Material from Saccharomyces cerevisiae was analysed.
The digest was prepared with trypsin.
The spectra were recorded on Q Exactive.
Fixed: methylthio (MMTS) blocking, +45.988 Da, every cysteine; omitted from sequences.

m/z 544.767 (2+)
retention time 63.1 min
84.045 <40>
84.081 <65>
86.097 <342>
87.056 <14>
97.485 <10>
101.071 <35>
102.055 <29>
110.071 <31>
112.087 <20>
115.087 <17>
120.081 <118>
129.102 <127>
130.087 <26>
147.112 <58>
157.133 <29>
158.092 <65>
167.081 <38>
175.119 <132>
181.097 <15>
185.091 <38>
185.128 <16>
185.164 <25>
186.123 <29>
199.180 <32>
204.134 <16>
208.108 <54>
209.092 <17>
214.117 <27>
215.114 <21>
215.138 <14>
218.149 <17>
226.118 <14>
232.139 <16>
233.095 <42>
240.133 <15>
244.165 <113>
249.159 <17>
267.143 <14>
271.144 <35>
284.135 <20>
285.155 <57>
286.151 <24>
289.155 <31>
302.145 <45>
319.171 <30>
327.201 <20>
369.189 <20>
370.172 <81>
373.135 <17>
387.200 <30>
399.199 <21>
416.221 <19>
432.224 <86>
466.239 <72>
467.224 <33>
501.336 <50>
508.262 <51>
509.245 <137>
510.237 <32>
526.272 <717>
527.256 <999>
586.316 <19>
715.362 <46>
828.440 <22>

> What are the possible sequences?
EMIEDQVPK
Estimated probability: 99%

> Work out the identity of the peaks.
147.11 y1, 244.17 y2, 586.32 y5, 715.36 y6, 828.44 y7, 129.10 y1-H2O, 130.09 y1-NH3, 285.16 y5-NH3(2+), 102.06 a1, 233.10 a2, 84.05 immonium E-H2O, 84.08 immonium K-NH3, 86.10 immonium L/I, 101.07 immonium Q